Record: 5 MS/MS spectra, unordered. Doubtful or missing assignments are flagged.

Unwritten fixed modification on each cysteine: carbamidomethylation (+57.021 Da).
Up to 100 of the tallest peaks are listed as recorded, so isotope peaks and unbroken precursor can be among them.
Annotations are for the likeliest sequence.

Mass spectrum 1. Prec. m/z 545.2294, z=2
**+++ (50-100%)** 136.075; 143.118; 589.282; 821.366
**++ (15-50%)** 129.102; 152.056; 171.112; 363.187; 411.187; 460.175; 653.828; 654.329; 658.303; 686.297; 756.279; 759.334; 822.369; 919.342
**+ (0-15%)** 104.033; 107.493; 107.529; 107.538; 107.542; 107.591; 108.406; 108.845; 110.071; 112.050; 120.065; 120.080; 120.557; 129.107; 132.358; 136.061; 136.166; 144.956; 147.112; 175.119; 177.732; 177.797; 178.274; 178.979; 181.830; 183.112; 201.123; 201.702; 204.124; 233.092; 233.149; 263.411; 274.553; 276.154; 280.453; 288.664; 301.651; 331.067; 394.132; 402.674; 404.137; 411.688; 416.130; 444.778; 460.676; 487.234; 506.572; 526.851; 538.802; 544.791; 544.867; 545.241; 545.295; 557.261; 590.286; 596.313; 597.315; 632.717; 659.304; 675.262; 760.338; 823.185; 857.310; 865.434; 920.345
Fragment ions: y1-H2O = 129.102, imm Y = 136.075, a2 = 143.118, y1 = 147.112, b2 = 171.112, y2 = 276.154, YS[+79.9663] internal = 331.067, y3 = 363.187, y7-H3PO4^2 = 411.187, y7-H3PO4^2 13C = 411.688, y7^2 = 460.175, y7^2 13C = 460.676, y5 = 589.282, y5 13C = 590.286, y6-H3PO4 = 658.303, y6-H3PO4 13C = 659.304, y6 = 756.279, y7-H3PO4 = 821.366, y7-H3PO4 13C = 822.369, y7 = 919.342, y7 13C = 920.345
First choice: GLYS[+79.9663]PESEK, probability 99%
Calculated mass: 1088.4427 Da
Residues the ladder does not order: G1-L2, P5-E6

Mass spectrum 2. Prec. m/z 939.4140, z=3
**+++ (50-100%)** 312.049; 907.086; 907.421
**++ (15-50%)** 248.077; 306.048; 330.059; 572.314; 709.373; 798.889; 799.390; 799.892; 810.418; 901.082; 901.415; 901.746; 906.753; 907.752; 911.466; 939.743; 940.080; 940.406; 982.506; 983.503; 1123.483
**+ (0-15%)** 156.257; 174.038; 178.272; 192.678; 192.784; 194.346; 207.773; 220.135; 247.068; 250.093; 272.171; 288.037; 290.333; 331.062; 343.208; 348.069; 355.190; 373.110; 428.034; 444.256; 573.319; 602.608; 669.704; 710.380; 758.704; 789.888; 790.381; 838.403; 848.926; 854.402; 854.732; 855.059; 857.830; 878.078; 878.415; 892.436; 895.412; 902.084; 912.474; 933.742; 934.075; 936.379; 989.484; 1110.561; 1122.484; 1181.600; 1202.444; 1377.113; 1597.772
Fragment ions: -
First choice: none found

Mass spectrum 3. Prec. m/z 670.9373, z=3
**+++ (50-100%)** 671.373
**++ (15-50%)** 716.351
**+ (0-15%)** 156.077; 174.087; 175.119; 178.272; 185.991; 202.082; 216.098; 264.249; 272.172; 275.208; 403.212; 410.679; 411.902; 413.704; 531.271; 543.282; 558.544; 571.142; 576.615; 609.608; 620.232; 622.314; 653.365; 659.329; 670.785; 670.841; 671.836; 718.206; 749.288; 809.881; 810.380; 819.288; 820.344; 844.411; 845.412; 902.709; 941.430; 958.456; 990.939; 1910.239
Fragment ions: a2 = 174.087, y1 = 175.119, b2 = 202.082, TN internal = 216.098, y2 = 272.172, y3 = 403.212, y4 = 531.271, b5 = 571.142, b6-H3PO4 = 620.232, y5 = 659.329, y6 = 716.351, b6 = 718.206, y7 = 844.411, y7 13C = 845.412, y8-NH3 = 941.430, y8 = 958.456
First choice: NSS[+79.9663]SDFFSTNQGQQMPR, probability 50% / NSSS[+79.9663]DFFSTNQGQQMPR, probability 40% / NS[+79.9663]SSDFFSTNQGQQMPR, probability 5%
Positional isomers that this scan does not fully resolve.

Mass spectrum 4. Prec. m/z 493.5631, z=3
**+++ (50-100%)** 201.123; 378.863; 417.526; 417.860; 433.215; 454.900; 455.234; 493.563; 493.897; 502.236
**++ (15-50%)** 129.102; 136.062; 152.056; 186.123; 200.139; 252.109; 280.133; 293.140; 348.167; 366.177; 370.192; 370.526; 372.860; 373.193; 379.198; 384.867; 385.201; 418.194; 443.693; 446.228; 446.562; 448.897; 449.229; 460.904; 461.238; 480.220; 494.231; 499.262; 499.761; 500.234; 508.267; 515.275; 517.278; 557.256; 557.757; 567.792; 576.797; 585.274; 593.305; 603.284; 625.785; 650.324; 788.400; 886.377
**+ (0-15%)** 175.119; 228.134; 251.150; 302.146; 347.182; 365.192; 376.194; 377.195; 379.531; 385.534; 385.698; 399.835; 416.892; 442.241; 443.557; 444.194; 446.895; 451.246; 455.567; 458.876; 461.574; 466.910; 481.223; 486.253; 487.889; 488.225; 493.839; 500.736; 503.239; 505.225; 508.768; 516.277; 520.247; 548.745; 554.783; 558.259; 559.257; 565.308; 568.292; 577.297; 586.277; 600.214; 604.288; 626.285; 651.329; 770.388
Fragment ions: y1 = 175.119, GK internal = 186.123, NI-CO internal = 200.139, a2 = 201.123, NI internal = 228.134, IH internal = 251.150, HN internal = 252.109, y3-NH3 = 302.146, b3-H2O = 348.167, IHN internal = 365.192, b3 = 366.177, y4 = 376.194, y4 13C = 377.195, y12^3 = 417.526, y12^3 13C = 417.860, y12^3 13C2 = 418.194, y5 = 433.215, y9^2 = 443.693, y9^2 13C = 444.194, y10-H3PO4^2 = 451.246, prec-H3PO4^3 = 460.904, prec-H3PO4^3 13C = 461.238, prec-H3PO4^3 13C2 = 461.574, b4 = 480.220, b4 13C = 481.223, prec-NH3^3 = 487.889, prec-NH3^3 13C = 488.225, prec^3 = 493.563, prec^3 13C = 493.897, prec^3 13C2 = 494.231, y10^2 = 500.234, y10^2 13C = 500.736, y6-H3PO4 = 502.236, y6-H3PO4 13C = 503.239, y11-H3PO4^2 = 508.267, y11-H3PO4^2 13C = 508.768, y11-NH3^2 = 548.745, y11^2 = 557.256, y11^2 13C = 557.757, y11^2 13C2 = 558.259, a5 = 565.308, y12-H3PO4^2 = 576.797, y12-H3PO4^2 13C = 577.297, b5 = 593.305, y6 = 600.214, y7-H3PO4 = 603.284, y7-H3PO4 13C = 604.288, y12^2 = 625.785, y12^2 13C = 626.285, b6 = 650.324, b6 13C = 651.329, y9-H3PO4 = 788.400, y9 = 886.377
First choice: DIHNIGKTS[+79.9663]GGGSR, probability 98%
Calculated mass: 1477.6675 Da
Residues the ladder does not order: D1-I2, K7-T8, G11-S13

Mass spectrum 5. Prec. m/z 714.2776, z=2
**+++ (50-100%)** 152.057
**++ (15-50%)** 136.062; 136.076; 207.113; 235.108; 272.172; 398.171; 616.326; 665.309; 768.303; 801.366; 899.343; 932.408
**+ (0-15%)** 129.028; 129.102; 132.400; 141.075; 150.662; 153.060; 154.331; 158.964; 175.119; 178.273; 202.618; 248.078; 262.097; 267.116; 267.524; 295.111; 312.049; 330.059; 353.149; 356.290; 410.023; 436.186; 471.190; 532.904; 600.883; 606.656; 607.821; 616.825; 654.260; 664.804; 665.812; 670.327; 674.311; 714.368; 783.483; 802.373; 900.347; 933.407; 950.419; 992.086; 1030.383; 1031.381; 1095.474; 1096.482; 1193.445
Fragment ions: imm Y = 136.076, y1 = 175.119, a2 = 207.113, b2 = 235.108, YM-CO internal = 267.116, y2 = 272.172, YM internal = 295.111, b3 = 398.171, y5 = 654.260, y6-H3PO4 = 670.327, y6 = 768.303, y7-H3PO4 = 801.366, y7-H3PO4 13C = 802.373, y7 = 899.343, y7 13C = 900.347, y8-H3PO4 = 932.408, y8-H3PO4 13C = 933.407, y8 = 1030.383, y8 13C = 1031.381, y9-H3PO4 = 1095.474, y9-H3PO4 13C = 1096.482, y9 = 1193.445
First choice: YAYMMNSQS[+79.9663]PR, probability 90% / YAYMMNS[+79.9663]QSPR, probability 10%
Positional isomers that this scan does not fully resolve.
Calculated mass: 1426.5411 Da
Residues the ladder does not order: Y1-A2, S7-S9

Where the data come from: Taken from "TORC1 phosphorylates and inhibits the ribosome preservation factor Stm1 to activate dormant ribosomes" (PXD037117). The study's record names Saccharomyces cerevisiae and Homo sapiens. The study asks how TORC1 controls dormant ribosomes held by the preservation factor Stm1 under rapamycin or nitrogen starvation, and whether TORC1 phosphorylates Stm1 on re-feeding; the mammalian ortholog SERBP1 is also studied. Run on Orbitrap Fusion Lumos.